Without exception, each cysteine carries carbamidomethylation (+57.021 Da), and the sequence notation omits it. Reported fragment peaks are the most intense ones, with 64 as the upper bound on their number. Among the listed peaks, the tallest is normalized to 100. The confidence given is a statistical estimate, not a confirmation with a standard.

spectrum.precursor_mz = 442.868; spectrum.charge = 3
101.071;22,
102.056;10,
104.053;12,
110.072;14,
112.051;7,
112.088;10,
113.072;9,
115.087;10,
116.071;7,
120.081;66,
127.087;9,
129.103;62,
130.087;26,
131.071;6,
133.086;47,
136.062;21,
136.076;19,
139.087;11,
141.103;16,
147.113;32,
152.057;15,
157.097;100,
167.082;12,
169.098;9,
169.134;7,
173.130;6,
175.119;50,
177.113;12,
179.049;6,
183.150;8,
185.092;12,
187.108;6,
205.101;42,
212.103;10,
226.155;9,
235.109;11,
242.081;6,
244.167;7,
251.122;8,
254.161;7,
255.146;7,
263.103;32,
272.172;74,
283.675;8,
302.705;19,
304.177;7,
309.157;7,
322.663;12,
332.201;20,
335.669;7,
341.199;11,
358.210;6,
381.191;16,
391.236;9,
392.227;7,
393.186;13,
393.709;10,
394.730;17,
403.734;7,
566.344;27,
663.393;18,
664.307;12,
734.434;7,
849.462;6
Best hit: TMFDAPPKS(ph)PR (high, 99%)
Molecular formula: C55H88N15O19PS
Backbone bonds with an ion: 4 of 10
Observed mass: 1325.582 Da
Residues whose order the peaks leave open: T1-A5, P7-S9
Peak identities:
mz,ion
104.053,Imm-M
112.088,Imm-R-NH3
120.081,Imm-F
175.119,y1
205.101,a2
254.161,y2-H2O
255.146,y2-NH3
272.172,y2
283.675,y5-H3PO4^2
332.201,y6-H3PO4^2
341.199,y3-H3PO4
381.191,y6^2
566.344,y5-H3PO4
663.393,y6-H3PO4
664.307,y5
734.434,y7-H3PO4
849.462,y8-H3PO4

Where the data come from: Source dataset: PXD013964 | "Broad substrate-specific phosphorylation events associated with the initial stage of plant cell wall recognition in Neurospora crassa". The sample was sourced from Neurospora crassa. Sample conditions: strain: FGSC 2489; genotype: wild type; medium: Vogel's salts, pre-grown on 2% sucrose; treatment: D-galacturonic acid + L-rhamnose; dose: 1 mM each; time: 2 minute; extract: IMAC phosphopeptide enrichment. MS instrument: Q Exactive.